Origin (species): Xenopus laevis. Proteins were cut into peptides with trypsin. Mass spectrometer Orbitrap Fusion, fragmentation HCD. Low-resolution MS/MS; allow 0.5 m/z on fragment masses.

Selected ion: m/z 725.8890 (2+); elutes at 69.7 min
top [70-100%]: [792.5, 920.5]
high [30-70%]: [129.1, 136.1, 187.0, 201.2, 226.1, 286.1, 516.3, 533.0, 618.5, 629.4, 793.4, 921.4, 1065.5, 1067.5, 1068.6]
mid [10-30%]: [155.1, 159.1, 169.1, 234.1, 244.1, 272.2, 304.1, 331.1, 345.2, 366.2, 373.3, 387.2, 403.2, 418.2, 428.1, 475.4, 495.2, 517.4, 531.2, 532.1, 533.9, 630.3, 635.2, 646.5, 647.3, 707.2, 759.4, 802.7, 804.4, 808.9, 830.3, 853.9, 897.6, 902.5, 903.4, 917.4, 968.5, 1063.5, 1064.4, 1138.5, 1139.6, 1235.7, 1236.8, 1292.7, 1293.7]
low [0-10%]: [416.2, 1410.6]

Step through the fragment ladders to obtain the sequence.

Charge 2+ and m/z 725.8890 put the neutral mass of the precursor at 1449.763 Da.

y-ion ladder, read starting at the C-terminus, from H2O plus a proton (19.018):
y2 304.1: +285.1 = a gap consistent with E + R, or V + W
y3 403.2: +99.1 = V
y4 516.3: +113.1 = L/I
y5 629.4: +113.1 = L/I
y6 792.5: +163.1 = Y
y7 920.5: +128.0 = K/Q
y8 1067.5: +147.0 = F
y9 1138.5: +71.0 = A
y10 1235.7: +97.2 = P
y11 1292.7: +57.0 = G
Between the last y ion and the whole peptide (MH+): 158.1 = a gap consistent with A + S, or G + T

b-ion ladder, read starting at the N-terminus, from a single proton (1.007):
b2 159.1: +158.1 = a gap consistent with A + S, or G + T
b ion 531.2: +372.1 = perhaps W + W

From these steps alone: [158.1]GPAF(K/Q)YLLV[285.1]. Mass does not tell L from I, so L stands for either.

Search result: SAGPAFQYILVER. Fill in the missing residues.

158.1: SA, 158.069 by calculation
285.1: ER, 285.144 by calculation
Its calculated mass is 1449.762 Da, and the precursor gives 1449.763.

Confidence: high
Fragment annotation: 136.1 [Y immonium] | 159.1 [b2] | 286.1 [y2-H2O] | 304.1 [y2] | 366.2 [b5-H2O] | 403.2 [y3] | 516.3 [y4] | 517.4 [y4 13C] | 531.2 [b6] | 618.5 [y10++] | 629.4 [y5] | 630.3 [y5 13C] | 647.3 [y11++] | 792.5 [y6] | 793.4 [y6 13C] | 804.4 [b8-H2O] | 902.5 [y7-H2O] | 917.4 [b9-H2O] | 920.5 [y7] | 921.4 [y7 13C] | 1067.5 [y8] | 1068.6 [y8 13C] | 1138.5 [y9] | 1139.6 [y9 13C] | 1235.7 [y10] | 1236.8 [y10 13C] | 1292.7 [y11] | 1293.7 [y11 13C]